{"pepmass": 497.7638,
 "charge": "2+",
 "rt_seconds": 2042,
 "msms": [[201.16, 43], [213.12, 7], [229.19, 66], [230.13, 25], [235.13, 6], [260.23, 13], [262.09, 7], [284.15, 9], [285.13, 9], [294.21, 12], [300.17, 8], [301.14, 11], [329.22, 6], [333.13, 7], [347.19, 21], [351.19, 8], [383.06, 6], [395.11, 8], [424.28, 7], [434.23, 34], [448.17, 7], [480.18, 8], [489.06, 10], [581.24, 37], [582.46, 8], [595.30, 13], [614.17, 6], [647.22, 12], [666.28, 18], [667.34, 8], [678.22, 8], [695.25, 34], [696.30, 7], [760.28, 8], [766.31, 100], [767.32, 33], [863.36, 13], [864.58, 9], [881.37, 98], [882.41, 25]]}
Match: LDANFSSLK, 0.99
Modifications: none
Molecular formula: C44H71N11O15
Monoisotopic mass: 993.5131 Da
Mass error: -0.1 ppm
Intensity explained: 71%
Backbone bonds with an ion: 7 of 8
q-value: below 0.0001
Species: Bacillus subtilis
Neutral mass: 993.513 Da
Order not shown by the fragments: L8-K9
Peaks accounted for:
mz,ion
201.16,a2+
229.19,b2+
260.23,y2+
300.17,b3+
329.22,y3-H2O+
347.19,y3+
434.23,y4+
581.24,y5+
678.22,y6-NH3+
695.25,y6+
696.30,y6+ isotope
766.31,y7+
767.32,y7+ isotope
863.36,y8-H2O+
881.37,y8+
882.41,y8+ isotope

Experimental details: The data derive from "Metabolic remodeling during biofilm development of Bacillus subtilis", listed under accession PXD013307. The biological material was derived from Bacillus subtilis subsp. subtilis NCIB 3610 = ATCC 6051 = DSM 10. Experimental condition: strain: NCIB 3610; material: pellicle biofilm cells; time: 32 h. Protease used: trypsin. Fragmentation mode: HCD. Expect fragment mass errors of up to 0.5 m/z.